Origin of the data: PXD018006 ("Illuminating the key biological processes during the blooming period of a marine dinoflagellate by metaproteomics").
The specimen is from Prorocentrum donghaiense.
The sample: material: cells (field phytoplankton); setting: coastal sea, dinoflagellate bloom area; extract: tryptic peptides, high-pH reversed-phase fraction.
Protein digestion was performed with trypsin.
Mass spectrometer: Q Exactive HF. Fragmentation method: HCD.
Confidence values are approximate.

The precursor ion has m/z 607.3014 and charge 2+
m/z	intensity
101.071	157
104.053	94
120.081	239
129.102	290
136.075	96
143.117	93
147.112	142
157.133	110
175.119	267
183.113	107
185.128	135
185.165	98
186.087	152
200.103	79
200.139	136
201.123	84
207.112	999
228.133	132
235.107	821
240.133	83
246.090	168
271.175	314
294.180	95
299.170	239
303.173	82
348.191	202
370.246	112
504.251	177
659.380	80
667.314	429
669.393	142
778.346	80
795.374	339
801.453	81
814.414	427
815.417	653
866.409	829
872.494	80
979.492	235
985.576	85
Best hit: SFIAQYNSGAR [0.99]
Calculated monoisotopic mass: 1212.5887 Da; Explained intensity: 58%; Termini: one end was not made by the enzyme
Assignments:
101.071  Q immonium
120.081  F immonium
136.075  Y immonium
157.133  int(IA-CO)
175.119  y1
185.128  int(IA)
200.103  int(AQ)
207.112  a2
235.107  b2
303.173  y3
348.191  b3
504.251  y5
667.314  y6
778.346  y7-NH3
795.374  y7
866.409  y8
979.492  y9